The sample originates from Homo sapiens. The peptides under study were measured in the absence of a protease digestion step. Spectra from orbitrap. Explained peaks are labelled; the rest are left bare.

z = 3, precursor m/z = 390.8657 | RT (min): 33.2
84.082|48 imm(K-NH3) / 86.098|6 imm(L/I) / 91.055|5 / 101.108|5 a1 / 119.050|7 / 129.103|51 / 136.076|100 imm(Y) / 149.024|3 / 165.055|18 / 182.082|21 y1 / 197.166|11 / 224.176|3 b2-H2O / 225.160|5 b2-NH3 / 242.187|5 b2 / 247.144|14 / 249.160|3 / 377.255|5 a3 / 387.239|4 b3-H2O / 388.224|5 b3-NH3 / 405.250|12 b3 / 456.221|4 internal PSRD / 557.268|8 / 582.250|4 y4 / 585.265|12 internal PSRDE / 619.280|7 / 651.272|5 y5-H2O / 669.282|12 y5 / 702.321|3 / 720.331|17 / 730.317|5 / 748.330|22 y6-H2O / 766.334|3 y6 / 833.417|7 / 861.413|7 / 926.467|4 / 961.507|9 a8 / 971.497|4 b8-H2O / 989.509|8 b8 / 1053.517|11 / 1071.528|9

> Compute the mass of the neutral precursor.
1169.575 Da, the result of (m/z minus 1.00728) times 3.

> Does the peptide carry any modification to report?
No, none to report.

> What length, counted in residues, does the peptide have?
A total of 9 residues.

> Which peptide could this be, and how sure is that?
KIYPSRDEY
Probability correct: 99%

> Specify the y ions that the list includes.
y1, y4, y5 and y6.

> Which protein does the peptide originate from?
E3 ubiquitin-protein ligase RING2 (RNF2, Q99496), residues 112 to 120.